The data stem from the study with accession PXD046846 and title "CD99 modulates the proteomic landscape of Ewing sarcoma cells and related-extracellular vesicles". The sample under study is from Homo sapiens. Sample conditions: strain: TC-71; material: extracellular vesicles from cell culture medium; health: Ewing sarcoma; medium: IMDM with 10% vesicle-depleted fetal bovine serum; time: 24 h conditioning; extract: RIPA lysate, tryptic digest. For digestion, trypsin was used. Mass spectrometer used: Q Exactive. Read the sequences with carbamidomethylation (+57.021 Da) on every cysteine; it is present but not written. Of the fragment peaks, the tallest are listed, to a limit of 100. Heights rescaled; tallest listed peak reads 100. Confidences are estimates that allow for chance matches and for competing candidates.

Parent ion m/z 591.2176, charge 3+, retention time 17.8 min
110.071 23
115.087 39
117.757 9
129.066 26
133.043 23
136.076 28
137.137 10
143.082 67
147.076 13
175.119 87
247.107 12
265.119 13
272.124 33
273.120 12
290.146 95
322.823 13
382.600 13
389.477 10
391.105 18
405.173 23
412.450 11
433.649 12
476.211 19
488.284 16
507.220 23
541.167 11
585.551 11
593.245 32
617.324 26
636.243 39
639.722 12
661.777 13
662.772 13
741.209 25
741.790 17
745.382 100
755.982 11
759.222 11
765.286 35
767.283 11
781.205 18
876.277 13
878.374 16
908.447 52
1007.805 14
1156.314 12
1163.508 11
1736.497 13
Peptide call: ECCHGDLLECADDR and a sodium ion in place of a proton (+21.982 Da), position not fixed by the fragments
Certainty: 90%
Alternatives: none
Ion assignments: {"imm(H)": 110.071, "imm(C(cam))": 133.043, "y1": 175.119, "y2-17": 273.120, "y2": 290.146, "b6^2": 391.105, "y3": 405.173, "y4": 476.211, "parent-17^3": 585.551, "y10^2": 593.245, "y5": 636.243, "b10-18^2": 639.722, "y11^2": 661.777, "y12^2": 741.790, "y6": 765.286, "b6": 781.205, "b7-18": 876.277, "y7": 878.374}